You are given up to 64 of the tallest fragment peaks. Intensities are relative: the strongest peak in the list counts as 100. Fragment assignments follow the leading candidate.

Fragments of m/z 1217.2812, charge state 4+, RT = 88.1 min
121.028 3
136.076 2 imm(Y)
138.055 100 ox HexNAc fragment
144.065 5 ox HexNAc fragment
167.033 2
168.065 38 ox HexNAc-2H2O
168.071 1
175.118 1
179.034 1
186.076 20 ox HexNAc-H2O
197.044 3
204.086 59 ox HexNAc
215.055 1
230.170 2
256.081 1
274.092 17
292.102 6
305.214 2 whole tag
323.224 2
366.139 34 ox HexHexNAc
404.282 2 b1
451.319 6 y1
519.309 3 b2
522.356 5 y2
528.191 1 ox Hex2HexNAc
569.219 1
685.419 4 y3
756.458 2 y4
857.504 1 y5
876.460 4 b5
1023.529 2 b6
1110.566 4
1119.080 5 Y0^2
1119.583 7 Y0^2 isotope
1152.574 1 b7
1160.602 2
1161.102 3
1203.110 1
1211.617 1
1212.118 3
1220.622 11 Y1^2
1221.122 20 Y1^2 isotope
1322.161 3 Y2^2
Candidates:
1. (+304.21)-VDLEDFENNTAYAK(+304.21) with an N-glycan of about 2629 Da, composition not settled | 90%

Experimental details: Source species: Homo sapiens. Peptides were generated by digestion with trypsin. Spectra were recorded on Orbitrap Exploris 480 using HCD fragmentation.